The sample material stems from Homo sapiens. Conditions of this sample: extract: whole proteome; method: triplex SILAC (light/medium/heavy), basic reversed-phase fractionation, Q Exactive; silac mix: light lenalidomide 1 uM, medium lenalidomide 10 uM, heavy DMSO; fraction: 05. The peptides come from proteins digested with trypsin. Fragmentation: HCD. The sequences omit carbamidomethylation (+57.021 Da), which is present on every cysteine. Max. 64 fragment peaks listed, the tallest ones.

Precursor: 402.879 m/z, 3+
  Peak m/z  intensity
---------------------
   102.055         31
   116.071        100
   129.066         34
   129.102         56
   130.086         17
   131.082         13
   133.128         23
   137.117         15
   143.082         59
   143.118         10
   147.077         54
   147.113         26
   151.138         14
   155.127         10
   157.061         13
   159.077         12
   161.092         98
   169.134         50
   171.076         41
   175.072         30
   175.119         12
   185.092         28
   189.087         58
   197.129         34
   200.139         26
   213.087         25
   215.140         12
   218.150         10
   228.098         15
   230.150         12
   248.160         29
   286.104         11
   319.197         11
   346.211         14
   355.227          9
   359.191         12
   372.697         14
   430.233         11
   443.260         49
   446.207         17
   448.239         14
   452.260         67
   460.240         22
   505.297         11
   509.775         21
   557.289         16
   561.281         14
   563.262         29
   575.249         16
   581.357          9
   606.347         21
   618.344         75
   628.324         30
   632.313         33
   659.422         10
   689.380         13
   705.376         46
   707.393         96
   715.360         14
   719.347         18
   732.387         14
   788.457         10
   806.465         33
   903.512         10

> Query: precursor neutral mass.
The calculation (m/z − 1.00728) × 3 returns 1205.615 Da.

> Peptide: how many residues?
It has 11 residues.

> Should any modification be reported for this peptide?
No.

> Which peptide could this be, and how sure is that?
1. STDPVTTKETK (prob. 0.99)

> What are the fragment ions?
imm. E 102.055; y_2-17^2 116.071; y_1-18 129.102; y_1-17 130.086; y_1 147.113; a_2 161.092; int PV-28 169.134; b_2-18 171.076; int DP-28 185.092; b_2 189.087; int PV 197.129; int DP 213.087; y_2-18 230.150; y_2 248.160; b_3-18 286.104; y_3-18 359.191; y_8-18^2 443.260; y_8^2 452.260; int TTKE 460.240; y_4 505.297; y_9^2 509.775; y_5 606.347; y_6-18 689.380; y_6 707.393; y_7-18 788.457; y_7 806.465; y_8 903.512

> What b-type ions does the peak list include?
b2.

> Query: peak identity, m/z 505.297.
The peak at m/z 505.297 comes from y_4, that is, the last 4 residues (KETK), charge 1+.

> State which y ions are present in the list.
y1, y2, y4, y5, y6, y7, y8 and y9.

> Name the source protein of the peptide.
Protein PRRC2C (PRRC2C, Q9Y520), residues 2149 to 2159.